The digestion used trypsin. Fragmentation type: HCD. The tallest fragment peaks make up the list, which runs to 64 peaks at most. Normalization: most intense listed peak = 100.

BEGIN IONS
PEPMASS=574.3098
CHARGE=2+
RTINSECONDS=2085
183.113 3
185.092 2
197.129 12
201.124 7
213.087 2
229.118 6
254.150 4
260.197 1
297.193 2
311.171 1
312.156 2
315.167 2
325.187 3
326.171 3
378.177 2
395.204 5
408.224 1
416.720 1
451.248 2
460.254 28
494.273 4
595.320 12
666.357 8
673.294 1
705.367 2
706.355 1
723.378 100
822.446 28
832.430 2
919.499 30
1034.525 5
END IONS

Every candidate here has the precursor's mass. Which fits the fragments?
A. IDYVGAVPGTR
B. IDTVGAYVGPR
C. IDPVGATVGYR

Answer: C
How many b and y ions does each candidate match? 4 for A, 4 for B and 11 for C.

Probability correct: 0.99
Peak labels: 185.092 [int DP-CO], 197.129 [int PV], 201.124 [a(2)], 213.087 [int DP], 229.118 [b(2)], 254.150 [int PVG], 312.156 [int DPV], 325.187 [int PVGA], 326.171 [b(3)], 378.177 [y(3)-NH3], 395.204 [y(3)], 451.248 [y(9)-H2O++], 460.254 [y(9)++], 494.273 [y(4)], 595.320 [y(5)], 666.357 [y(6)], 705.367 [y(7)-H2O], 706.355 [y(7)-NH3], 723.378 [y(7)], 822.446 [y(8)], 919.499 [y(9)], 1034.525 [y(10)]